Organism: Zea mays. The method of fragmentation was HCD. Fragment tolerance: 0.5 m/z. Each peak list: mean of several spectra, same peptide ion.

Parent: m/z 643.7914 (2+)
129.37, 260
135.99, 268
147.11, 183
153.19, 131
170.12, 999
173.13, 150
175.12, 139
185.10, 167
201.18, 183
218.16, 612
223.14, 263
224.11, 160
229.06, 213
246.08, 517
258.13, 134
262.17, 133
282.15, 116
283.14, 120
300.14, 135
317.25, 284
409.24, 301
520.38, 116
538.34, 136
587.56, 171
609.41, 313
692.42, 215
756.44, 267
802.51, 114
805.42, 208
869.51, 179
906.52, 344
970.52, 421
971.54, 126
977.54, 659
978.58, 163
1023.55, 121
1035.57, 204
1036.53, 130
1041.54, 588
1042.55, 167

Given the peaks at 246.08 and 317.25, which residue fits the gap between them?
Measured gap 71.17 versus residue mass 71.04: a match to alanine (A).

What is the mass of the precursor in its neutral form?
The value is 1285.568 Da, the product of (m/z − 1.00728) and 2.

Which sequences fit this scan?
NMATLM[+15.9949]AEFDK (99%)

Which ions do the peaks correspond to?
- 218.16: a2
- 1041.54: y9
- 246.08: b2
- 970.52: y8
- 609.41: y5
- 409.24: y3
- 317.25: b3
- 756.44: y6
- 229.06: b2-NH3
- 147.11: y1
- 869.51: y7
- 1042.55: y9 M+1
- 538.34: y4
- 300.14: b3-NH3
- 262.17: y2
- 971.54: y8 M+1
- 1023.55: y9-H2O
- 520.38: y4-H2O

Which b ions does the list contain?
b2 and b3.